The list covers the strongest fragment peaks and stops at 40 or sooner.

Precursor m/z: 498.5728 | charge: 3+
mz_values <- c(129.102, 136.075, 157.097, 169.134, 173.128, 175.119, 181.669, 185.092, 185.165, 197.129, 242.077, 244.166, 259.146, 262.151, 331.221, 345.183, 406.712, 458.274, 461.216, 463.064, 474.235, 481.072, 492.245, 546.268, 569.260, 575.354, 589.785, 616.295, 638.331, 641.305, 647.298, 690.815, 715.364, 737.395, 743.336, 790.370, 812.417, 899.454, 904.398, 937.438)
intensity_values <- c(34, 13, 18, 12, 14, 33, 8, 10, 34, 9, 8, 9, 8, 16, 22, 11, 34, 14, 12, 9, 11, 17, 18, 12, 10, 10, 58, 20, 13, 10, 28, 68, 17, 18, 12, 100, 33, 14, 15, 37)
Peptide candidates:
* ISDSGLGMTDADRR, probability 0.99
Monoisotopic mass: 1492.6940 Da
Precursor error: +1.7 ppm
Backbone bonds with an ion: 8 of 13
Protein: histidine kinase (Rv3365c, Q93IG6)
Neutral mass: 1492.697 Da
Marked peaks: 690.815 y13 2+; 589.785 y11 2+; 175.119 y1; 647.298 y12 2+; 331.221 y2; 904.398 y8-NH3; 173.128 a2; 743.336 b8-H2O; 546.268 y10 2+; 461.216 y8 2+; 259.146 y4 2+

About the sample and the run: Biological source: Mycobacterium tuberculosis H37Rv. Protein cleavage by trypsin. MS used: Orbitrap Eclipse.